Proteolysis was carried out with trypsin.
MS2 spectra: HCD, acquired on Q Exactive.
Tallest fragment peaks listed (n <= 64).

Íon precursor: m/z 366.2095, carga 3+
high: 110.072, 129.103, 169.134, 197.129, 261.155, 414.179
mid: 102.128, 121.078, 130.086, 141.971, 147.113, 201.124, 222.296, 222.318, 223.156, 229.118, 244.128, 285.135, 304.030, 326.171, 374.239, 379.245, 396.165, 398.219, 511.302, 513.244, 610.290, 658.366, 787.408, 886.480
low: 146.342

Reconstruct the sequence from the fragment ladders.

Precursor at m/z 366.2095 and 3+, hence neutral mass 1095.607 Da.

Start at 19.018 (water plus a proton) and follow the y series from the C-terminus:
y1 147.113: +128.095 = K
y2 261.155: +114.042 = N
y3 374.239: +113.084 = L/I
y4 511.302: +137.063 = H
y5 658.366: +147.064 = F
y6 787.408: +129.042 = E
y7 886.480: +99.072 = V
Gap from the last y ion to MH+: 210.13 = tentatively L/I + P, order unknown

Sequence with mass gaps: <210.13>VEFHLNK. Any L could be I.

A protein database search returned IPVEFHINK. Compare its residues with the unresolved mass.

Gap 210.13 -> IP (210.137)
Peptide mass: 1095.608 Da (calculated).

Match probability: 99%
Fragment assignments: 110.072 imm(H); 129.103 y1-H2O; 130.086 y1-NH3; 147.113 y1; 244.128 y2-NH3; 261.155 y2; 326.171 internal-PVE; 374.239 y3; 396.165 internal-EFH-H2O; 398.219 internal-FHI; 414.179 internal-EFH; 511.302 y4; 513.244 internal-VEFH; 658.366 y5; 787.408 y6; 886.480 y7